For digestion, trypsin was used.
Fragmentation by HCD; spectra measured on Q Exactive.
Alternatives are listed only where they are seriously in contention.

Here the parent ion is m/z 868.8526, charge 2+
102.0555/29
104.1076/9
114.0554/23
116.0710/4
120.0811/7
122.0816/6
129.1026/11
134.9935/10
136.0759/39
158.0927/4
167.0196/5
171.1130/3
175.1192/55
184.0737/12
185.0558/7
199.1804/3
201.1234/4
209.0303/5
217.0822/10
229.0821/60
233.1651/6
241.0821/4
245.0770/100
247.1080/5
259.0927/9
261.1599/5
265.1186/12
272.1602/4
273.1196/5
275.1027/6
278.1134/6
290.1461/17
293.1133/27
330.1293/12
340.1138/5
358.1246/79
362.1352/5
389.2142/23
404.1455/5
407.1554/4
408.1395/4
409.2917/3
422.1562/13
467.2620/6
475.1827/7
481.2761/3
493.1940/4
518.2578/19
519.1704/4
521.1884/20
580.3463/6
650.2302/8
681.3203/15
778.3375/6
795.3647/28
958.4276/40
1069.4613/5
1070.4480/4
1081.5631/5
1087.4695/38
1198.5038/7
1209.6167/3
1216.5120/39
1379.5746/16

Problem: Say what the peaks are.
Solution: imm(E) (102.0555), b1 (114.0554), imm(Y) (136.0759), y1-NH3 (158.0927), y1 (175.1192), internal DE-CO (217.0822), b2 (229.0821), internal EE-H2O (241.0821), internal DE (245.0770), internal EE (259.0927), internal EY-CO (265.1186), y2-NH3 (273.1196), internal EY-H2O (275.1027), internal YN (278.1134), y2 (290.1461), internal EY (293.1133), a3 (330.1293), b3-H2O (340.1138), b3 (358.1246), y3 (389.2142), internal EYE-H2O (404.1455), internal EYN (407.1554), internal DEY (408.1395), internal EYE (422.1562), a4 (493.1940), y4 (518.2578), b4 (521.1884), b5 (650.2302), y5 (681.3203), y6-NH3 (778.3375), y6 (795.3647), y7 (958.4276), y8-H2O (1069.4613), y8-NH3 (1070.4480), y8 (1087.4695), y9-H2O (1198.5038), y9 (1216.5120), y10 (1379.5746)

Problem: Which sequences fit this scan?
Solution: [Acetyl]-ADEYEEYNYEVDR - secure, 99%

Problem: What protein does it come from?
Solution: Uncharacterized protein (BOX15_Mlig025823g1, A0A267E5X2), residues 2 to 14 (other genes whose proteins hold it: 2).

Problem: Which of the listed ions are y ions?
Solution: y1, y2, y3, y4, y5, y6, y7, y8, y9 and y10.

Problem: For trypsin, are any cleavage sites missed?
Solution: Missed cleavages: none.